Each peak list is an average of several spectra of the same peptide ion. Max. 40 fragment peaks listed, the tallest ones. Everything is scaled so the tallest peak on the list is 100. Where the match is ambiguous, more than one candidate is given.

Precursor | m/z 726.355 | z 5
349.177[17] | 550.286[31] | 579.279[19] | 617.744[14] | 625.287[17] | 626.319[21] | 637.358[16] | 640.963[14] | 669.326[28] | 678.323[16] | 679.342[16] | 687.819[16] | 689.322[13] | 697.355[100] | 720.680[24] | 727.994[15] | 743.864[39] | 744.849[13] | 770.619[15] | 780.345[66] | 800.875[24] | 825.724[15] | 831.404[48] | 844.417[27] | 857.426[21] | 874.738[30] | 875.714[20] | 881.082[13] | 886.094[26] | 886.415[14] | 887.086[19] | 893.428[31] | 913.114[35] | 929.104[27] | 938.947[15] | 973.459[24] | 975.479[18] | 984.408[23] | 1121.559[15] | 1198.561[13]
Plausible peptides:
1. HAIDLFFEYPFNNFLHHHVENIIGSC[+57.0215]LESK, good, 90%
Modified residues: carbamidomethylation on C26
Chemical formula: C168H239N43O46S
Matched intensity: 45%
Backbone bonds with an ion: 10 of 29
Order not fixed by the main ion series: H1-L5, P10-H16, H17-V19, E20-N21, G24-K30
Peak identities: 780.35 y7; 893.43 y8; 625.29 y11 2+; 831.40 y21 3+; 550.29 b5; 697.36 b6; 349.18 b6 2+; 844.42 b7; 973.46 b8; 669.33 b16 3+; 874.74 b21 3+; 679.34 b6-H2O

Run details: The sample was sourced from Zea mays. Peptides were fragmented with CID.